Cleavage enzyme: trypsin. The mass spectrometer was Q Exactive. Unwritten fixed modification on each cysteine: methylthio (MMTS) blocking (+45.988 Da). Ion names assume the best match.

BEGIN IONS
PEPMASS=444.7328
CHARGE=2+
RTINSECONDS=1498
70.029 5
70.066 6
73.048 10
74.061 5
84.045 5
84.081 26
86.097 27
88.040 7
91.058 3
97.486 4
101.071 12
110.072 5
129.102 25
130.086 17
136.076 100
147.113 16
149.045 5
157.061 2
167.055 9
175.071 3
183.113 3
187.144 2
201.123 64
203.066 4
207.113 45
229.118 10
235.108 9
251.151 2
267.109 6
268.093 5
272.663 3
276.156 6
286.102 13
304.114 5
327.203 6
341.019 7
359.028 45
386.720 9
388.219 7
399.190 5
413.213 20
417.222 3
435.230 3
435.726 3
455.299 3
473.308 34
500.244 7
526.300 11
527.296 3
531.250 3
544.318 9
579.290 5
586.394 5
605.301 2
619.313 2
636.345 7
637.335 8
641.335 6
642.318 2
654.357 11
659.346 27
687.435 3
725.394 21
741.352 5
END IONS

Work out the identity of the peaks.
m/z 147.113: y1 +K
m/z 276.156: y2 +E
m/z 413.213: y3 +H
m/z 526.300: y4 +I
m/z 654.357: y5 +Q
m/z 725.394: y6 +A
m/z 235.108: b2 +YA
m/z 129.102: y1-H2O
m/z 130.086: y1-NH3
m/z 636.345: y5-H2O
m/z 637.335: y5-NH3
m/z 207.113: a2
m/z 435.726: precursor-H2O(2+)
m/z 251.151: int IH
m/z 267.109: int HE
m/z 84.045: imm(E-H2O)
m/z 84.081: imm(K-NH3)
m/z 86.097: imm(L/I)
m/z 101.071: imm(Q)
m/z 110.072: imm(H)
m/z 136.076: imm(Y)

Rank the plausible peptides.
YAQIHEK (confidence 99%)
Probably mixed in: DLDRPGSK [z=2] - b2 229.118, y4 388.219, b4 500.244, y5 544.318, y6 659.346, b7 741.352